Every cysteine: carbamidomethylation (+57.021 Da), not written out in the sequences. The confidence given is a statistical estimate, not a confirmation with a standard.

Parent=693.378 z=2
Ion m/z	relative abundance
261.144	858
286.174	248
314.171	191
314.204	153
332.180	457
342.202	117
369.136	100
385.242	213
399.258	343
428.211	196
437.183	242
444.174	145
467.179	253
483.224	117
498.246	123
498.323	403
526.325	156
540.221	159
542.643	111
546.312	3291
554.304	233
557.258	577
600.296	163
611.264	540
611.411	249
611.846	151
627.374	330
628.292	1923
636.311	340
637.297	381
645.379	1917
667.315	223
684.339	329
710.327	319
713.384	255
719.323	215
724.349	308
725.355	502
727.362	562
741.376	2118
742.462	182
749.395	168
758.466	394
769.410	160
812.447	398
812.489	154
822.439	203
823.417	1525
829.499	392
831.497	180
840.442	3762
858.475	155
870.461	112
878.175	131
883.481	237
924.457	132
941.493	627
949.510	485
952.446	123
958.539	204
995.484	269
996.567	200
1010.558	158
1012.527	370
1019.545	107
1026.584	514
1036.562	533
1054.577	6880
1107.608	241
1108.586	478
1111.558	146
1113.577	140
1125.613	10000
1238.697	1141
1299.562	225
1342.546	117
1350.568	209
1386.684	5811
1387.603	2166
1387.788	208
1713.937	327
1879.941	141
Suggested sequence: IEANEALVK[+86.0368]ALE
Confidence: 0.90
PTMs: hydroxyisobutyrylation on K9 | Monoisotopic mass: 1384.7450 Da | Explained intensity: 69% | Bond coverage: 9 of 11 | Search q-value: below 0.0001 | Organism: Mus musculus | Observed mass: 1384.741 Da | Order not shown by the fragments: I1-A3
Peak labels:
| m/z | ion |
|---|---|
| 261.144 | y2 |
| 286.174 | a3 |
| 314.171 | b3 |
| 314.204 | internal VK[+86.0368] |
| 332.180 | y3 |
| 385.242 | internal VK[+86.0368]A |
| 399.258 | internal K[+86.0368]AL |
| 428.211 | b4 |
| 444.174 | internal EANE |
| 546.312 | y4 |
| 554.304 | b10-H2O²⁺ |
| 557.258 | b5 |
| 600.296 | a6 |
| 611.264 | b6-NH3 |
| 627.374 | y5-H2O |
| 628.292 | b6 |
| 645.379 | y5 |
| 713.384 | a7 |
| 724.349 | b7-NH3 |
| 741.376 | b7 |
| 758.466 | y6 |
| 812.447 | a8 |
| 822.439 | b8-H2O |
| 823.417 | b8-NH3 |
| 829.499 | y7 |
| 840.442 | b8 |
| 958.539 | y8 |
| 1026.584 | a9 |
| 1036.562 | b9-H2O |
| 1054.577 | b9 |
| 1107.608 | b10-H2O |
| 1108.586 | b10-NH3 |
| 1125.613 | b10 |
| 1238.697 | b11 |

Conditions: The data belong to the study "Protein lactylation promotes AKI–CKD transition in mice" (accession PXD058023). Taxon: Mus musculus. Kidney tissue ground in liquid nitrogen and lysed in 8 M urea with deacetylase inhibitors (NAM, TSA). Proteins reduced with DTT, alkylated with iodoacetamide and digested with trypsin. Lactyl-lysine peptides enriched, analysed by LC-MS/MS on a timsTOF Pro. Sample conditions: material: kidney. Proteins were proteolysed with trypsin. Data were collected on timsTOF Pro. Charge deconvolution was applied to those fragments whose charge was readable.